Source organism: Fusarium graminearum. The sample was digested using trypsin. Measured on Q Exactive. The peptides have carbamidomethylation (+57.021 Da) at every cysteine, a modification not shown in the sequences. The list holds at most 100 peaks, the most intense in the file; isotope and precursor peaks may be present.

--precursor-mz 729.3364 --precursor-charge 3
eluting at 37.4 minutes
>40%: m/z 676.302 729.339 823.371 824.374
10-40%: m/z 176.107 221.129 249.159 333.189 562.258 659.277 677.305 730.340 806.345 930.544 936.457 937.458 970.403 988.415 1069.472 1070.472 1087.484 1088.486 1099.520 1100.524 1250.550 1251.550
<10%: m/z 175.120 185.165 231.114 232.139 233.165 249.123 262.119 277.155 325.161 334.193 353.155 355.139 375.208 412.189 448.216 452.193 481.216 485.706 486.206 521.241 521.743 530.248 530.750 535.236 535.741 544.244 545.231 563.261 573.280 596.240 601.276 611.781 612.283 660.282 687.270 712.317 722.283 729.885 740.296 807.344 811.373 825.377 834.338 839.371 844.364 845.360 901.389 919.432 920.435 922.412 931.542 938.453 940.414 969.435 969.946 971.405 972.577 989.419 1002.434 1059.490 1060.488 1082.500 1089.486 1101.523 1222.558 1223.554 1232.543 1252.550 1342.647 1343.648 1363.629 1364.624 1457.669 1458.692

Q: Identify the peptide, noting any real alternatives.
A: FTASGHQN(+0.98)GSVYIFNNDTGR
Conf.: confident

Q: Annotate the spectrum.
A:
- y7+, 823.371
- precursor+++, 729.339
- y6+, 676.302
- y7+ isotope, 824.374
- y8+, 936.457
- b11+, 1087.484
- y3+, 333.189
- b12+, 1250.550
- b11+ isotope, 1088.486
- y9+, 1099.520
- b12+ isotope, 1251.550
- y8+ isotope, 937.458
- y5+, 562.258
- y6+ isotope, 677.305
- b11-H2O+, 1069.472
- b10+, 988.415
- y7-NH3+, 806.345
- b10-H2O+, 970.403
- y9+ isotope, 1100.524
- a2+, 221.129
- int. YI-CO, 249.159
- y6-NH3+, 659.277
- b11-H2O+ isotope, 1070.472
- b10+ isotope, 989.419
- y4+, 448.216
- b10-H2O+ isotope, 971.405
- y7+ 2nd isotope, 825.377
- a11+, 1059.490
- y7-NH3+ isotope, 807.344
- b6+, 601.276
- b2+, 249.123
- b8+, 844.364
- b2-H2O+, 231.114
- b12+ 2nd isotope, 1252.550
- y8-NH3+, 919.432
- a12+, 1222.558
- y1+, 175.120
- y3+ isotope, 334.193
- b9+, 901.389
- b13+, 1363.629
- y5+ isotope, 563.261
- y9+ 2nd isotope, 1101.523
- a6+, 573.280
- b11+ 2nd isotope, 1089.486
- y7++, 412.189
- b13+ isotope, 1364.624
- y13+, 1457.669
- b10-H2O++ isotope, 486.206
- int. YI, 277.155
- b8+ isotope, 845.360
- b10-H2O++, 485.706
- int. FN, 262.119
- y5-NH3+, 545.231
- y2+, 232.139
- y6-NH3+ isotope, 660.282
- y9-NH3+, 1082.500
- a12+ isotope, 1223.554
- b11++, 544.244
- b11-H2O++, 535.236
- y18++, 969.435
- a11+ isotope, 1060.488
- y8-NH3+ isotope, 920.435
- y12+, 1342.647
- int. ASGH, 353.155
- y12+ isotope, 1343.648
- b12-H2O+, 1232.543
- b11-H2O++ isotope, 535.741